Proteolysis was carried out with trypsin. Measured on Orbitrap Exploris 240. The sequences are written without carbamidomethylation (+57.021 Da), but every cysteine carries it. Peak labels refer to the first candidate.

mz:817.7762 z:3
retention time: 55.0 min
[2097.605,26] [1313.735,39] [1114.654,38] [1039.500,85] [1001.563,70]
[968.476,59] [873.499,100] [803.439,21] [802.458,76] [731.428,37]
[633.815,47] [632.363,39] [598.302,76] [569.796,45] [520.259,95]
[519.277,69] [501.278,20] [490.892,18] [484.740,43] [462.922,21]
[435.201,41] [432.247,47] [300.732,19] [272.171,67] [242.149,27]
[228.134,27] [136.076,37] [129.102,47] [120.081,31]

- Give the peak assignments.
  432.247 y4, 519.277 y5, 632.363 y6, 731.428 y7, 802.458 y8, 873.499 y9, 1001.563 y10, 501.278 y10²⁺, 1114.654 y11, 1313.735 y14, 435.201 b8²⁺, 968.476 b9, 484.740 b9²⁺, 1039.500 b10, 520.259 b10²⁺, 569.796 b11²⁺, 598.302 b12²⁺, 633.815 b13²⁺, 129.102 y1-H2O, 228.134 int(AVG), 242.149 int(IQ)

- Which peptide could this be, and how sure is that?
    KDVNPDEAVAVGAAIQAAVLSGEVK [99%]

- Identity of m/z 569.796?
  m/z: 569.796 | Ion: b11²⁺ | Description: the first 11 residues (KDVNPDEAVAV), charge 2+